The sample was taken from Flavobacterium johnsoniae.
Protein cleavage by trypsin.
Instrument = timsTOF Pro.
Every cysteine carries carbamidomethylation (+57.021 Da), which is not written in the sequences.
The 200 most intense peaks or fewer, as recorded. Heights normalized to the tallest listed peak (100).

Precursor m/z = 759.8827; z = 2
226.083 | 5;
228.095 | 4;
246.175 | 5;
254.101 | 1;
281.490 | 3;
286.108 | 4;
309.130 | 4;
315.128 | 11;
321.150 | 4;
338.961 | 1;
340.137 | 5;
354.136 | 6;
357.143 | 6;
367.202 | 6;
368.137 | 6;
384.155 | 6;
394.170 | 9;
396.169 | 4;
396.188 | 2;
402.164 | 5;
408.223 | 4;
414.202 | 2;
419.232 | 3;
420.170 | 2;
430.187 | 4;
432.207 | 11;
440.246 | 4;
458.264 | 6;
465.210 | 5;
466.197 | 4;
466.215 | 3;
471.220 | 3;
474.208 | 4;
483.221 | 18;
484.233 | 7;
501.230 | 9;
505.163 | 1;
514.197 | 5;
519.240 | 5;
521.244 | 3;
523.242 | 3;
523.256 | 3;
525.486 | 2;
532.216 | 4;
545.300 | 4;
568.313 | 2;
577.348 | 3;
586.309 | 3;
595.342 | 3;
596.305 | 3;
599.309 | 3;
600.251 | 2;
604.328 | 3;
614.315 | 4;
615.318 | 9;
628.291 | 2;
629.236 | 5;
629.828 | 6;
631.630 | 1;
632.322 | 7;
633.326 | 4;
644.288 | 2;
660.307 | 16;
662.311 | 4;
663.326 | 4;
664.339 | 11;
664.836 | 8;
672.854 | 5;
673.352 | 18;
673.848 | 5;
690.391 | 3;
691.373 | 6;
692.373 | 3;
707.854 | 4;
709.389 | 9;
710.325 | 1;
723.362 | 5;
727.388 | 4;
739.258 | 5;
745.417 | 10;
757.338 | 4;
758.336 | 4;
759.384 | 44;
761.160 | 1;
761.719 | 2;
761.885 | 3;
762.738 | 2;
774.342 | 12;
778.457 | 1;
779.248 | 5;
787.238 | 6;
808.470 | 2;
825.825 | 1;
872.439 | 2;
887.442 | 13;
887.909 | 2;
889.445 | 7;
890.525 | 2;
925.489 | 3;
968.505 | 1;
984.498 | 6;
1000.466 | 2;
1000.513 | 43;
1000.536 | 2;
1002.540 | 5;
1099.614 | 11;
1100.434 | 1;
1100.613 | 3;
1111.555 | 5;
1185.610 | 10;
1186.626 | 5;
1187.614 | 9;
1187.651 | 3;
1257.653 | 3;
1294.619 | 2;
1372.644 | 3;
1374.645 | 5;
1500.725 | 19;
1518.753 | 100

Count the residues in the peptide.
14 residues in total.

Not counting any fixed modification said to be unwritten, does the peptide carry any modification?
No, none.

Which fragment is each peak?
408.223 y3 +FNK | 523.256 y4 +D | 660.307 y5 +H | 774.342 y6 +N | 887.442 y7 +L | 1000.513 y8 +L | 1257.653 y11 +ASV | 672.854 y12^2 +S | 420.170 b5 | 519.240 b6 +V | 632.322 b7 +L | 745.417 b8 +L | 1111.555 b11 +NHD | 1372.644 b13 +FN | 757.338 y6-NH3 | 664.339 y12-NH3^2 | 707.854 y13-NH3^2 | 315.128 b4-H2O | 402.164 b5-H2O | 501.230 b6-H2O | 614.315 b7-H2O | 727.388 b8-H2O | 604.328 a7 | 1518.753 precursor | 633.326 b7 isotope | 664.836 y12-NH3^2 isotope | 758.336 y6-NH3 isotope

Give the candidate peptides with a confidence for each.
SSSASVLLNHDFNK 99%

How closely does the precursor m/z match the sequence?
The m/z calculates to 759.8810, so the error is +2.3 ppm.